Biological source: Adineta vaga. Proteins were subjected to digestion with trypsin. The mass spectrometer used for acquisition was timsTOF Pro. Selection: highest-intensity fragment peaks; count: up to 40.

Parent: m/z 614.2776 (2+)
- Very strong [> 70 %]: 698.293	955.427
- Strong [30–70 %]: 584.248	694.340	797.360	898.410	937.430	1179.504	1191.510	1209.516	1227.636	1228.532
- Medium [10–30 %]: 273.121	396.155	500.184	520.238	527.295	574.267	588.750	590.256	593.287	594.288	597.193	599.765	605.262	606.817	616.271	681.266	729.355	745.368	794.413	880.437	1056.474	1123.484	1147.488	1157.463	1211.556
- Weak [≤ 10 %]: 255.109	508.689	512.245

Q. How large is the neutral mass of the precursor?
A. 1226.541 Da, calculated as (m/z − 1.00728) × 2.

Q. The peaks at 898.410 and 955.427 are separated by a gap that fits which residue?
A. The distance between the peaks is 57.017, which fits the residue mass of glycine (G), 57.021.

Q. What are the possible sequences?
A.
* NGTGTVNDMYR (confidence 99%)

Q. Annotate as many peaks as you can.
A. 255.109 b3-H2O, 273.121 b3, 512.245 b6-H2O, 584.248 y4, 605.262 precursor-H2O^2, 681.266 y5-NH3, 698.293 y5, 797.360 y6, 898.410 y7, 937.430 y8-H2O, 955.427 y8, 1056.474 y9

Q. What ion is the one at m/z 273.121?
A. The identity of the m/z 273.121 peak is b3: the first 3 residues (NGT), charge 1+.